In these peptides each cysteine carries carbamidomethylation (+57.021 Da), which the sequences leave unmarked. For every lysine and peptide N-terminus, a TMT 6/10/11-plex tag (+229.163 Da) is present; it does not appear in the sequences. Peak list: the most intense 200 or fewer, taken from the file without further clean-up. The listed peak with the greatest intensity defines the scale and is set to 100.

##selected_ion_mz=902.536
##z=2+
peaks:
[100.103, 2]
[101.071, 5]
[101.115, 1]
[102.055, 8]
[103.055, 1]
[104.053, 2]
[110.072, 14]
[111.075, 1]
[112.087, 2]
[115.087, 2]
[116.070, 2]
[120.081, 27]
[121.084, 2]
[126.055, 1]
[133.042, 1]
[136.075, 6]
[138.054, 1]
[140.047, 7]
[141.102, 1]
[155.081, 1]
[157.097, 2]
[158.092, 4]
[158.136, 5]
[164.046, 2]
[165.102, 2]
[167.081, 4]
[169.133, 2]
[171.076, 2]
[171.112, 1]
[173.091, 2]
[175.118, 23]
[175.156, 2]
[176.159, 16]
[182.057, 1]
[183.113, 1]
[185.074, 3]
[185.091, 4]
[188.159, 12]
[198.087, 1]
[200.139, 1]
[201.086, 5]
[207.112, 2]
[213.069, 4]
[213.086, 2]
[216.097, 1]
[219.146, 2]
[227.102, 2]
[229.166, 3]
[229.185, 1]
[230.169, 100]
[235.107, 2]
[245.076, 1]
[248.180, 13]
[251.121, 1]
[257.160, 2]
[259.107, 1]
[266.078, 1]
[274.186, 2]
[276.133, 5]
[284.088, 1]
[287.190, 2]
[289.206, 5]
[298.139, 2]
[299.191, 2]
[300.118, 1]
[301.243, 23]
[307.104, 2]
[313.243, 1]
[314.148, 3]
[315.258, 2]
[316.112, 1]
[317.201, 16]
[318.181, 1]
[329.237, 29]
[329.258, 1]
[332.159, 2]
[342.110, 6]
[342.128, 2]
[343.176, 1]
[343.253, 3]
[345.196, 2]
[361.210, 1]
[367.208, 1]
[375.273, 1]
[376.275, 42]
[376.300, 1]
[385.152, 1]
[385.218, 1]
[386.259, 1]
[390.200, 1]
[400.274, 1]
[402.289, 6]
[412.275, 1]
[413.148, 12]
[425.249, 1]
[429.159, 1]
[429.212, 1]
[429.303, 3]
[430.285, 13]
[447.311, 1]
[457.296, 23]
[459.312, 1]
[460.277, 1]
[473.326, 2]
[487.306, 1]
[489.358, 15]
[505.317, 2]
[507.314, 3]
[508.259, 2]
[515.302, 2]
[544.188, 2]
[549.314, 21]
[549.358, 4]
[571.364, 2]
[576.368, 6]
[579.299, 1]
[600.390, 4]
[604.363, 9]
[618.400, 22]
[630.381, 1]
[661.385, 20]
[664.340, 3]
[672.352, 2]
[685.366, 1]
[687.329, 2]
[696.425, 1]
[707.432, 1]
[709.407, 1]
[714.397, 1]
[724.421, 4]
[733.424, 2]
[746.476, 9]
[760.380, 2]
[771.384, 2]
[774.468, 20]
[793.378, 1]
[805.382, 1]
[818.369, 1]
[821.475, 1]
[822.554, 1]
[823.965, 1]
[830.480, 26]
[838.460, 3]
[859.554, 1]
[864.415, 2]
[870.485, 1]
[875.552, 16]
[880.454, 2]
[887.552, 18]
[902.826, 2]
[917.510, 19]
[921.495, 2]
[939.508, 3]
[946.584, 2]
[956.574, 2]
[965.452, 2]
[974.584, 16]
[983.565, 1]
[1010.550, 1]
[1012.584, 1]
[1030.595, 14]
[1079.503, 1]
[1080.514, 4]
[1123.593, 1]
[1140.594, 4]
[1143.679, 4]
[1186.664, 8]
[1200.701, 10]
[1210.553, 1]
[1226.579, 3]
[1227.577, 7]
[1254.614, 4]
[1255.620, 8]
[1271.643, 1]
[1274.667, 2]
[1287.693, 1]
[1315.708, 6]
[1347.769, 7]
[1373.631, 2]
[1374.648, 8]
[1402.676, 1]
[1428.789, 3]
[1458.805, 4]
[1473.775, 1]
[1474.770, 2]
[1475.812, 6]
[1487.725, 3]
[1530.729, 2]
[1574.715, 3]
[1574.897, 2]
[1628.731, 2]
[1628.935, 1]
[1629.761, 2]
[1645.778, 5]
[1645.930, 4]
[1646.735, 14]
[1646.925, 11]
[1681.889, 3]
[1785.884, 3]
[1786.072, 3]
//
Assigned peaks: 376.275 y1 +K; 489.358 y2 +I; 618.400 y3 +E; 733.424 y4 +D; 830.480 y5 +P; 917.510 y6 +S; 1030.595 y7 +L; 1143.679 y8 +I; 1200.701 y9 +G; 1347.769 y10 +F; 329.237 b1 +V; 457.296 b2 +Q; 604.363 b3 +F; 661.385 b4 +G; 774.468 b5 +I; 887.552 b6 +L; 974.584 b7 +S; 1186.664 b9 +PD; 1315.708 b10 +E; 1428.789 b11 +I; 600.390 y3-H2O; 1012.584 y7-H2O; 1458.805 y11-NH3; 956.574 b7-H2O; 301.243 a1; 429.303 a2; 576.368 a3; 746.476 a5; 859.554 a6; 946.584 a7; 157.097 internal SP-CO; 167.081 internal SP-H2O; 171.112 internal GI; 185.091 internal SP; 213.086 internal PD; 245.076 internal DE; 276.133 internal QF; 300.118 internal SPD; 318.181 internal FGI; 342.128 internal PDE; 429.159 internal SPDE; 101.071 Q immonium; 102.055 E immonium; 120.081 F immonium; 230.169 tag ion; 121.084 F immonium M+1
Candidate peptides: {"VQFGILSPDEIK": 0.99}
Modified residues: only the fixed ones | Matched intensity: 52% | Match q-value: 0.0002 | From protein: DNA-directed RNA polymerase subunit (NEMVEDRAFT_v1g229643, A7S8F9) | Location: 17-28 | Organism: Nematostella vectensis

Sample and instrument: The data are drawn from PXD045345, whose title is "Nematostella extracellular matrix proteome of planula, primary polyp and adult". Organism(s): Nematostella vectensis. Sample details: material: decellularized mesoglea (extracellular matrix). Enzyme used for proteolysis: trypsin. Instrument | Q Exactive.